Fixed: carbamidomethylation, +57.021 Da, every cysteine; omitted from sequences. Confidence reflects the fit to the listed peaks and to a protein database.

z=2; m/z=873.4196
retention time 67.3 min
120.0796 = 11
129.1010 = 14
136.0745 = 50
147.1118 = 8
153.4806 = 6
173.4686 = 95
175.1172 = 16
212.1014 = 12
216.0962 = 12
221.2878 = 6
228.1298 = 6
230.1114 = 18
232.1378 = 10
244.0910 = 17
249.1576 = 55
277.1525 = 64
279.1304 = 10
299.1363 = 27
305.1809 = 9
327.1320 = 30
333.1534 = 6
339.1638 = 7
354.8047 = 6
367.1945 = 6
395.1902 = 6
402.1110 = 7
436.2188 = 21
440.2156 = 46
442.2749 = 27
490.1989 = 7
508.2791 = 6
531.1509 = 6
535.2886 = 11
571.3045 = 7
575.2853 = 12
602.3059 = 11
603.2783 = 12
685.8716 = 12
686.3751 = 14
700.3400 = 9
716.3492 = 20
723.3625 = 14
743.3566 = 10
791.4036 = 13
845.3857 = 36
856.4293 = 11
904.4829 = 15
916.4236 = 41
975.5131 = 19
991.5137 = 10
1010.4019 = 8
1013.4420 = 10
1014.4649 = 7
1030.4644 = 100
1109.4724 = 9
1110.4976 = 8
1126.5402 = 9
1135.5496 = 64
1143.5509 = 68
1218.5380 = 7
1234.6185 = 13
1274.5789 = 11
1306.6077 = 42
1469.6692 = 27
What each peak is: 175.1172 -> y1 +R, 442.2749 -> y4 +PGL, 602.3059 -> y5 +C, 716.3492 -> y6 +N, 845.3857 -> y7 +E, 916.4236 -> y8 +A, 1030.4644 -> y9 +N, 1143.5509 -> y10 +L, 1306.6077 -> y11 +Y, 1469.6692 -> y12 +Y, 277.1525 -> b2 +IY, 440.2156 -> b3 +Y, 603.2783 -> b4 +Y, 1013.4420 -> b8-NH3, 249.1576 -> a2, 575.2853 -> a4, 216.0962 -> EN-CO internal, 244.0910 -> EN internal, 299.1363 -> YY-CO internal, 327.1320 -> YY internal, 136.0745 -> imm. Y
Best candidate: IYYYLNAENCPGLR (prob. 99%)
Formula: C79H116N20O23S | Calculated monoisotopic mass: 1744.8243 Da | Precursor error: +0.2 ppm | Explained intensity: 56% | Bond coverage: 10 of 13 | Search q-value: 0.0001 | Source protein: Caspase a (H4Q32_017299, A0ABQ8LXJ3) | Residues: 290-303 | Taxon: Labeo rohita | Order not shown by the fragments: I1-Y2, P11-L13

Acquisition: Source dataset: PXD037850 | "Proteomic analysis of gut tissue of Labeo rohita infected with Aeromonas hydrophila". Derived from Labeo rohita. Sample conditions: material: intestine tissue; treatment: vehicle (PBS injection); time: 48 hours post infection. Peptides were produced with trypsin as the protease. Fragmentation was carried out by HCD, with Orbitrap Fusion as the instrument.